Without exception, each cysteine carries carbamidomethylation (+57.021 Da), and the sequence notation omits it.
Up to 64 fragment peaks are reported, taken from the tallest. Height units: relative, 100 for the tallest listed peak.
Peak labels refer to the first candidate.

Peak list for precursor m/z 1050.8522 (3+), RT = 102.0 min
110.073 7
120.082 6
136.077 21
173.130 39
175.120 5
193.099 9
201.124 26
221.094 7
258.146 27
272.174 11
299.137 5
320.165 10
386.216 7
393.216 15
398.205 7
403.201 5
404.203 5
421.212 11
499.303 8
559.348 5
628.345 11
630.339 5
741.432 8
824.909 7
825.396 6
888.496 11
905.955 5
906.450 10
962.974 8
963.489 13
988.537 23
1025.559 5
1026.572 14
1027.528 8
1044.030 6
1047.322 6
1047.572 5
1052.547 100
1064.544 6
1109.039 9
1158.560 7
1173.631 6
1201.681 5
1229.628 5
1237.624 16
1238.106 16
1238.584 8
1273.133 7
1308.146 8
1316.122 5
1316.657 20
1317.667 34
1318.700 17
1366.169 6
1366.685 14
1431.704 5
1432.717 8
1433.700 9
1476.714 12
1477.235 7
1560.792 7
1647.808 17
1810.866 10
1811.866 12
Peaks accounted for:
imm. H	110.073
imm. F	120.082
imm. Y	136.077
a(2)	173.130
y(1)	175.120
b(2)	201.124
b(3)	258.146
y(2)	272.174
int. VGY	320.165
y(3)	386.216
a(4)	393.216
b(4)-H2O	403.201
b(4)	421.212
y(4)	499.303
y(5)	628.345
y(10)++	630.339
y(6)	741.432
y(7)	888.496
y(8)	1025.559
b(11)	1064.544
y(23)++	1316.122
y(12)	1431.704
y(12) iso1	1432.717
y(14)	1647.808
y(15)	1810.866
y(15) iso1	1811.866
First choice: TVGYVSAGTVEYLYSQ[Deamidated]DGSFHFLELNPR 0.25; alternatively TVGYVSAGTVEYLYSQDGSFHFLELNPR picked at isotope +1 0.15
The 1 Da shift has two readings: isotope or deamidation.
Precursor neutral mass: 3149.535 Da

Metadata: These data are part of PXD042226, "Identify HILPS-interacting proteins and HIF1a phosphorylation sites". The sample was prepared from Homo sapiens. The sample: material: RNA pull-down eluate; treatment: bait: biotinylated antisense HILPS RNA (control). Digestion: trypsin. Recorded with HCD fragmentation (instrument: Q Exactive).